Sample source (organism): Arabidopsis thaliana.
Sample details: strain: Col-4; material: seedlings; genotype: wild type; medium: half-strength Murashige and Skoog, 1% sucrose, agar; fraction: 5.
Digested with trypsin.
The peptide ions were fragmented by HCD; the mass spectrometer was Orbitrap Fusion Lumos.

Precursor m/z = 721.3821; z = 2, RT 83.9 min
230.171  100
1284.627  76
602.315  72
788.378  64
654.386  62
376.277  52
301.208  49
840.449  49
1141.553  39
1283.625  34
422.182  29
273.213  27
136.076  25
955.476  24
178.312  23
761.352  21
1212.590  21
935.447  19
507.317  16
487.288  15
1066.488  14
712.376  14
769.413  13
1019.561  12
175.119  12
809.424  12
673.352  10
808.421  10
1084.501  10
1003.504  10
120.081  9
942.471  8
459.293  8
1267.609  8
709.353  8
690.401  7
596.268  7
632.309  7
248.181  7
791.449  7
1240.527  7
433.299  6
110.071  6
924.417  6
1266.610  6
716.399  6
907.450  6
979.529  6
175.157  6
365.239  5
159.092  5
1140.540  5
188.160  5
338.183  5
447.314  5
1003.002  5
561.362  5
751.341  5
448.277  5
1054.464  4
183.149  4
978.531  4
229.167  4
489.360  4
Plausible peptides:
1. [+229.1629]-AWDADFMK[+229.1629]	firm
Chemical formula: C61[13C]8H102N12[15N]2O17S | Calculated monoisotopic mass: 1440.7477 Da | Precursor mass error: +1.3 ppm | Bonds covered: 7 of 7 | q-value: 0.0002 | Protein's organism: Arabidopsis thaliana | Neutral mass: 1440.750 Da
Interpreted peaks: 376.277 [y1], 507.317 [y2], 654.386 [y3], 769.413 [y4], 840.449 [y5], 955.476 [y6], 1141.553 [y7], 301.208 [b1], 487.288 [b2], 602.315 [b3], 673.352 [b4], 788.378 [b5], 935.447 [b6], 1066.488 [b7], 273.213 [a1], 459.293 [a2], 907.450 [a6], 712.376 [precursor-18^2+], 120.081 [F immonium], 159.092 [W immonium], 230.171 [intact tag]